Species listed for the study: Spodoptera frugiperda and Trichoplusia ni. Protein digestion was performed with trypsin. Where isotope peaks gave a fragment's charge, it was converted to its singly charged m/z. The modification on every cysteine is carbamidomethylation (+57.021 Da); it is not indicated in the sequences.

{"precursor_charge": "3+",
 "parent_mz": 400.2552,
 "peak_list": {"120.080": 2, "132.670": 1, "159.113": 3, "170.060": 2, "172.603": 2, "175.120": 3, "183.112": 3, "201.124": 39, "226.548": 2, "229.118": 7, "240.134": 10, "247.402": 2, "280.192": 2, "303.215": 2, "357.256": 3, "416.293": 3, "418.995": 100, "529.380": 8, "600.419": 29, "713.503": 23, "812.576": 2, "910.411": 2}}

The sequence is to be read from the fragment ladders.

The precursor ion (m/z 400.2552, charge 3+) has a neutral mass of 1197.744 Da.

The y series is read from the C-terminus and starts from water plus a proton (19.018):
y1 175.120: +156.102 = R
y2 303.215: +128.095 = K
y3 416.293: +113.078 = L/I
y4 529.380: +113.087 = L/I
y5 600.419: +71.039 = A
y6 713.503: +113.084 = L/I
y7 812.576: +99.073 = V
What is left from the last y ion to MH+: 386.18 = a gap of unknown composition

So far the sequence reads [386.18 Da]VLALLKR, with masses in place of the unread parts. I and L are not distinguished.

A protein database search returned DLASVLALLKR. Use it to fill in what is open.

DLAS weighs 386.180, for the gap of 386.18.
Whole peptide: calculated 1197.745 Da, measured 1197.744.

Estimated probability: 0.99
Ion assignments:
201.124 a2
600.419 y5
713.503 y6
529.380 y4
229.118 b2
175.120 y1
416.293 y3
357.256 y6²⁺
812.576 y7
303.215 y2